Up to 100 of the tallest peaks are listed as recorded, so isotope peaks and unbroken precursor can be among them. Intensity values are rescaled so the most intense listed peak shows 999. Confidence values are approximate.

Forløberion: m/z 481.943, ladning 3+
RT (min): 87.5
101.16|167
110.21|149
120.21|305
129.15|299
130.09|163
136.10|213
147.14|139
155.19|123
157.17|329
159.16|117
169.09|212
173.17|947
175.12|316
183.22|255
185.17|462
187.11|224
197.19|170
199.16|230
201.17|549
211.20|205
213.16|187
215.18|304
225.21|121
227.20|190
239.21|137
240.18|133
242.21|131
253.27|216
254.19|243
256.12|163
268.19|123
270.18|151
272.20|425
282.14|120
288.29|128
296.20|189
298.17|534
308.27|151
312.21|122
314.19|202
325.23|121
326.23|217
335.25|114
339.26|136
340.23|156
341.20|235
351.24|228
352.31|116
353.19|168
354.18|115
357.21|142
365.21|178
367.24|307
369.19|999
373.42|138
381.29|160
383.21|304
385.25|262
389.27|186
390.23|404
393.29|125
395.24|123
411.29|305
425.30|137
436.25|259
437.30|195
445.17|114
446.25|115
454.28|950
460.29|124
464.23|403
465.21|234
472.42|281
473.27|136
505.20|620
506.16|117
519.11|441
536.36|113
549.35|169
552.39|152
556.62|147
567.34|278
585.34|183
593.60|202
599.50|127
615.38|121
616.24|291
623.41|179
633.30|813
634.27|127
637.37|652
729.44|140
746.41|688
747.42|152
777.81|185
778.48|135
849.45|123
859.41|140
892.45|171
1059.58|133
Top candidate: SLAISLILQDTNR
Estimated confidence: high, 99%
Close rivals: n/a
Molecular formula: C62H110N18O21
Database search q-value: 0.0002
Measured neutral mass: 1442.807 Da
Assigned peaks:
y1	175.12
y3	390.23
y4	505.20
y5	633.30
y6	746.41
y7	859.41
y9	1059.58
b2	201.17
b3	272.20
b4	385.25
b6	585.34
y1-H2O	157.17
b3-H2O	254.19
b4-H2O	367.24
b5-H2O	454.28
b6-H2O	567.34
b10-H2O++	519.11
a2	173.17
y4 isotope	506.16
y5 isotope	634.27
y6 isotope	747.42

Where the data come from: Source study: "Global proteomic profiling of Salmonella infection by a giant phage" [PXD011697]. Sample origin: Salmonella phage SPN3US. The sample: material: cells; medium: M9CA medium with glucose. Protein digestion was performed with trypsin. The experiment used Orbitrap Fusion Lumos as its mass spectrometer. Fragments were measured at unit resolution, so match them within 0.5 m/z.